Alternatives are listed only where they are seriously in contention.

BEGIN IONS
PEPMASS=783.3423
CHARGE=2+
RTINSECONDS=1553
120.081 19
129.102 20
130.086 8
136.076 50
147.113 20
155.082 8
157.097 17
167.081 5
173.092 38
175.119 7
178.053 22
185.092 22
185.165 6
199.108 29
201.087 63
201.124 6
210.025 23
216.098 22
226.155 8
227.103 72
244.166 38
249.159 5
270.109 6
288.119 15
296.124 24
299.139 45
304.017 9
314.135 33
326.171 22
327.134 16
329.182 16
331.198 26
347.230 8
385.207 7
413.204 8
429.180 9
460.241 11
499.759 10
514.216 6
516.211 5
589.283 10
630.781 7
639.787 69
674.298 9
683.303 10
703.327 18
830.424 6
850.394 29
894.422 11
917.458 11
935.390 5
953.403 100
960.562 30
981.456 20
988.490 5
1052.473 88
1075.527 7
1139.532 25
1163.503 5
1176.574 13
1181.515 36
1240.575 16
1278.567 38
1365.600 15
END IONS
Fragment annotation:
953.403 → y8
1052.473 → y9
227.103 → internal PE
639.787 → y11^2+
201.087 → b2
1278.567 → y11
244.166 → y2
173.092 → a2
1181.515 → y10
314.135 → internal ESP
199.108 → internal PE-CO
850.394 → y7
331.198 → y3
296.124 → internal ESP-H2O
185.092 → internal SP
326.171 → internal PEV
129.102 → y1-H2O
147.113 → y1
120.081 → F immonium
703.327 → y6
157.097 → internal SP-CO
1365.600 → y12
288.119 → b3
460.241 → y4
683.303 → y12^2+
589.283 → y5
674.298 → y12-H2O^2+
429.180 → internal PEVC
413.204 → internal SPEV
130.086 → y1-NH3
226.155 → y2-H2O
630.781 → y11-H2O^2+
270.109 → b3-H2O
514.216 → b5
1163.503 → y10-H2O
167.081 → internal SP-H2O
935.390 → y8-H2O
Match: AESPEVCFNEESPK
Posterior probability: 0.99
Modified residues: none | Chemical formula: C66H100N16O26S | Theoretical neutral mass: 1564.6715 Da | Share of listed intensity explained: 70% | Protein's organism: Homo sapiens | Residues the ladder does not order: A1-E2

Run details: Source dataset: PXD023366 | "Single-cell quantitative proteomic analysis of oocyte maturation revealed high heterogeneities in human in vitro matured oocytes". Sample organism: Homo sapiens. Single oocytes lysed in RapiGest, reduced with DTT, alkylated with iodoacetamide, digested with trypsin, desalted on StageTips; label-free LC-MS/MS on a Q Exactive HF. The sample: material: oocyte (single cell); time: germinal vesicle stage; treatment: none (immature). Protease: trypsin. Mass spectrometer Q Exactive HF, fragmentation HCD.